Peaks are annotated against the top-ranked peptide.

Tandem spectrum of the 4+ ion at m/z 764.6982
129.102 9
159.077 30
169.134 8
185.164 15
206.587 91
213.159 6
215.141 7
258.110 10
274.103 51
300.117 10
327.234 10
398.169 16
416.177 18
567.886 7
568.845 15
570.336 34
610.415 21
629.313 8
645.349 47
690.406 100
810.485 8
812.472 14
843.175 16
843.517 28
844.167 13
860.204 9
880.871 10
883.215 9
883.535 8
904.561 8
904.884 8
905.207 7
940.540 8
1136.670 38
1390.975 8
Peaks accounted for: b2 at 159.077; DAA internal at 258.110; b3 at 274.103; b5-18 at 398.169; b5 at 416.177; y10^2 at 568.845; y5 at 570.336; y7 at 812.472; y22^3 at 843.175; y22^3 iso1 at 843.517; y23^3 at 880.871; y24^3 at 904.561; y10 at 1136.670
Potential peptides:
* TGDAAIVILRPM[Oxidation]KPVVLEPVKEIPQLGR	90%
Modifications: oxidation on M12
Molecular formula: C138H239N37O38S
Cleavages seen: 8 of 27
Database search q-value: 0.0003
Precursor neutral mass: 3054.764 Da

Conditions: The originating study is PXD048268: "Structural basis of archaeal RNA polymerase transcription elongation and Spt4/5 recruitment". Sample source (organism): Pyrococcus furiosus. Protease for the digest: trypsin. MS used: Q Exactive HF.